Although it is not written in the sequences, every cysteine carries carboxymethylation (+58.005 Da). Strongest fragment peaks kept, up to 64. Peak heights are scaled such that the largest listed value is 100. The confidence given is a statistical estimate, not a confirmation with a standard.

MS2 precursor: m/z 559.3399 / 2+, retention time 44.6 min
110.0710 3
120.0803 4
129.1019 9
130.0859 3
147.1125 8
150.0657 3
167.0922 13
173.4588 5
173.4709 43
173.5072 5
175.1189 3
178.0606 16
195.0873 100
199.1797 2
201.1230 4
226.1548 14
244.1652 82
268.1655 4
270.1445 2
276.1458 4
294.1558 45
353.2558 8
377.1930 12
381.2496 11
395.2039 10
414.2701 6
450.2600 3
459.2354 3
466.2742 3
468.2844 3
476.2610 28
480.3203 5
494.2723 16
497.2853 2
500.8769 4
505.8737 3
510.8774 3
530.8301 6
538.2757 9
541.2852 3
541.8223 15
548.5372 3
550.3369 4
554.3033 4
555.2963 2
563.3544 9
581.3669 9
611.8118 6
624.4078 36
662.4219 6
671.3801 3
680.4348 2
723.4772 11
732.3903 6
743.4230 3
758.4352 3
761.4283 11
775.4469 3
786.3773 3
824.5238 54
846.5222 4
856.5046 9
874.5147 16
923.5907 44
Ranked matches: {"GHVTVPIGIPK": "almost certain"}
Formula: C52H88N14O13
Monoisotopic mass: 1116.6655 Da
Error: -0.3 ppm
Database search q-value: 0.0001
Neutral mass: 1116.665 Da
Stretches of unproven order: P6-I7
Peak labels: 195.0873 b2+; 244.1652 y2+; 824.5238 y8+; 294.1558 b3+; 923.5907 y9+; 624.4078 y6+; 476.2610 b5-H2O+; 494.2723 b5+; 874.5147 b9+; 226.1548 y2-H2O+; 167.0922 a2+; 377.1930 b4-H2O+; 723.4772 y7+; 761.4283 b8+; 381.2496 int(PIGI); 395.2039 b4+; 129.1019 y1-H2O+; 856.5046 b9-H2O+; 147.1125 y1+; 530.8301 y10++; 414.2701 y4+; 201.1230 int(VT); 268.1655 int(PIG); 550.3369 p-H2O++; 846.5222 a9+; 276.1458 b3-H2O+; 466.2742 a5+; 743.4230 b8-H2O+; 110.0710 immonium H; 130.0859 y1-NH3+

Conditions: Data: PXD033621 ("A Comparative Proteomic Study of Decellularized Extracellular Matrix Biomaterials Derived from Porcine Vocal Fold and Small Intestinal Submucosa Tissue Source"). Sample: Sus scrofa. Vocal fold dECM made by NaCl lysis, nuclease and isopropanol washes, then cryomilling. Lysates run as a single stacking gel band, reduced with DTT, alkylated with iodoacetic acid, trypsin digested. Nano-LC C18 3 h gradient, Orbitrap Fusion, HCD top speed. Experimental condition: material: small intestinal submucosa; treatment: decellularized (commercial). Digestion of the proteins employed trypsin. The instrument in this experiment was Orbitrap Fusion.